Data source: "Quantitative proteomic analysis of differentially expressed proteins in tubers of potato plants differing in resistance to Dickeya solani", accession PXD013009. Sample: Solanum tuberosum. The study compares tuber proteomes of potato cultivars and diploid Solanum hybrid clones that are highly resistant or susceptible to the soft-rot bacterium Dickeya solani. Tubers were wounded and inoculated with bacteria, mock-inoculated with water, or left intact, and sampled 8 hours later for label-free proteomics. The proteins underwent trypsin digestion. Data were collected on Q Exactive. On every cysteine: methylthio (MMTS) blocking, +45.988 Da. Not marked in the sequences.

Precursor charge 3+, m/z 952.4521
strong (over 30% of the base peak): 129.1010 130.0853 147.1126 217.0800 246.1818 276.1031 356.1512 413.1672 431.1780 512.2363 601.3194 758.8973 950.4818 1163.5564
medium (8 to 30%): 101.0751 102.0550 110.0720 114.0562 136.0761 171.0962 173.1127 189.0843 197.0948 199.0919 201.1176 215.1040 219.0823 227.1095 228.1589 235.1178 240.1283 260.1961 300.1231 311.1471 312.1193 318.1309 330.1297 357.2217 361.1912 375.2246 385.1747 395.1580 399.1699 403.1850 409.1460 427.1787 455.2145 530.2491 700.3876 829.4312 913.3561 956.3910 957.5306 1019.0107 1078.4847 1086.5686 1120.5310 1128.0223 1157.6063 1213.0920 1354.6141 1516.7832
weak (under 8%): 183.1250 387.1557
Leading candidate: [Acetyl]-ATDTVSSDHPTTVSEQAEKEVPEEVK [confident, 99%]
Modifications: acetylation on the N-terminus
Monoisotopic mass: 2854.3356 Da
Error: -0.4 ppm
Bonds covered: 17 of 25
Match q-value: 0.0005
Order taken from the database: S6-D8, P10-V13, S14-Q16, P22-E23
Fragment matches:
102.0550	imm E
110.0720	imm H
114.0562	b1+
129.1010	y1-H2O+
130.0853	y1-NH3+
147.1126	y1+
197.0948	b2-H2O+
215.1040	b2+
217.0800	internal TD
235.1178	internal HP
246.1818	y2+
312.1193	b3-H2O+
318.1309	internal TDT
330.1297	b3+
375.2246	y3+
403.1850	a4+
413.1672	b4-H2O+
431.1780	b4+
455.2145	internal EVPE
512.2363	b5-H2O+
530.2491	b5+
601.3194	y5+
700.3876	y6+
829.4312	y7+
950.4818	y17++
956.3910	b9+
957.5306	y8+
1019.0107	y18++
1078.4847	b20++
1086.5686	y9+
1128.0223	b21++
1157.6063	y10+
1163.5564	y21++
1213.0920	y22++
1354.6141	b13+